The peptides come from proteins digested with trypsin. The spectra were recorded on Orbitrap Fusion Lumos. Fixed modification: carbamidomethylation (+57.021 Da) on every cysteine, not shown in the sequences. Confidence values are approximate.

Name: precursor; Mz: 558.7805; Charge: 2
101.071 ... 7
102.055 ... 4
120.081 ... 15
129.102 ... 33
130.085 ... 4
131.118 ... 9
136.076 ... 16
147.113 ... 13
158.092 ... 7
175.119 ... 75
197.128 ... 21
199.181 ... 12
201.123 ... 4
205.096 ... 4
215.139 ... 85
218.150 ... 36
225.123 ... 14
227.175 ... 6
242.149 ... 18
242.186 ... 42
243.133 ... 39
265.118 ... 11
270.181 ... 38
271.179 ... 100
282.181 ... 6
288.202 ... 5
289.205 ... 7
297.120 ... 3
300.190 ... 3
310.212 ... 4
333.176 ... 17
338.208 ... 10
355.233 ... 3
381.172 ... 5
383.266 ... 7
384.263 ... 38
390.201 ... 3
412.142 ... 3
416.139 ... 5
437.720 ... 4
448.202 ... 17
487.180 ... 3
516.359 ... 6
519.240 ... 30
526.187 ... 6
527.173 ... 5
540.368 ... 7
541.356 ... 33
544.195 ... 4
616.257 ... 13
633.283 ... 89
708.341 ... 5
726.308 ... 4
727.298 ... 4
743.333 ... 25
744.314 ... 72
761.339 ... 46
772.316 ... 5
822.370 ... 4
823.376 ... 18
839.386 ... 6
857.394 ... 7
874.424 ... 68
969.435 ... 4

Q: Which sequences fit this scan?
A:
* ELLQNADDAK (0.99)

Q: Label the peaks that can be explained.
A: {"101.071": "Imm-Q", "102.055": "a1", "129.102": "y1-H2O", "130.085": "y1-NH3", "147.113": "y1", "199.181": "internal-LL-CO", "201.123": "y2-NH3", "215.139": "a2", "218.150": "y2", "225.123": "b2-H2O", "227.175": "internal-LL", "242.149": "internal-LQ", "243.133": "b2", "333.176": "y3", "338.208": "b3-H2O", "355.233": "internal-LLQ", "381.172": "y7²⁺", "416.139": "internal-NADD", "437.720": "y8²⁺", "448.202": "y4", "519.240": "y5", "616.257": "y6-NH3", "633.283": "y6", "743.333": "y7-H2O", "744.314": "y7-NH3", "761.339": "y7", "857.394": "y8-NH3", "874.424": "y8"}

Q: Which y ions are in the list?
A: y1, y2, y3, y4, y5, y6, y7 and y8.